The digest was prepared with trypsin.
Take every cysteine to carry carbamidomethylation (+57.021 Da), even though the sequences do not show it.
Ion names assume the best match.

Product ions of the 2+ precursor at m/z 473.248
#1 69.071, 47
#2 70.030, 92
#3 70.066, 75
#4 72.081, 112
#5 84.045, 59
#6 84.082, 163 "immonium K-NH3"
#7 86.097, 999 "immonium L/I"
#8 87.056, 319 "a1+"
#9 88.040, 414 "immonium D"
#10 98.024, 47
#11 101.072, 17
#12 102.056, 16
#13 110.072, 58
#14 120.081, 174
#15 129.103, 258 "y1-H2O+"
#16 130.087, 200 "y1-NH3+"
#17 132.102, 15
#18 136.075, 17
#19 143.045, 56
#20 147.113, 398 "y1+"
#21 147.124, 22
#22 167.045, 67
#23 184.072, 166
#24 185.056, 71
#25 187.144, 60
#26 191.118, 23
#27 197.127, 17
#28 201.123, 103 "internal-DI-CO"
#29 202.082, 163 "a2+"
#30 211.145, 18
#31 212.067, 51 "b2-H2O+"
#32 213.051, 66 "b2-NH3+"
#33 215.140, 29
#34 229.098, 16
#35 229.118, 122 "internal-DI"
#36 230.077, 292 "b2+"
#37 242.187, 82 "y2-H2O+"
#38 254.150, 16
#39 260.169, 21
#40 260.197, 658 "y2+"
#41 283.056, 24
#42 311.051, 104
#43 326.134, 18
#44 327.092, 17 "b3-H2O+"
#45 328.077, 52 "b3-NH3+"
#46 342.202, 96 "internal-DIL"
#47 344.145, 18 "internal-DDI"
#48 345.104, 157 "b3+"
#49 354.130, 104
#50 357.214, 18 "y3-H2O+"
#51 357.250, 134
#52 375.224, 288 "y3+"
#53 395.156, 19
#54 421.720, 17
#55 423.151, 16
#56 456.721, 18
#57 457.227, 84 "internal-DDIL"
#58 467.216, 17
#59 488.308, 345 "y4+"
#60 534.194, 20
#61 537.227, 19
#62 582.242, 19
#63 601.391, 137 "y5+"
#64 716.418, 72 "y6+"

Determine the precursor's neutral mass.
First m/z − 1.00728, then × 2: 944.481 Da.

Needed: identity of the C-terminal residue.
Lysine, i.e. K.

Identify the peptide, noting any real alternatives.
NDDILDIK (99%)

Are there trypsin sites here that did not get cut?
None.

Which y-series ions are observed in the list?
y1, y2, y3, y4, y5 and y6.

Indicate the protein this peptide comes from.
Probable septum site-determining protein MinC (minC, O25693, Helicobacter pylori), residues 185 to 192.

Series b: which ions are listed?
b2 and b3.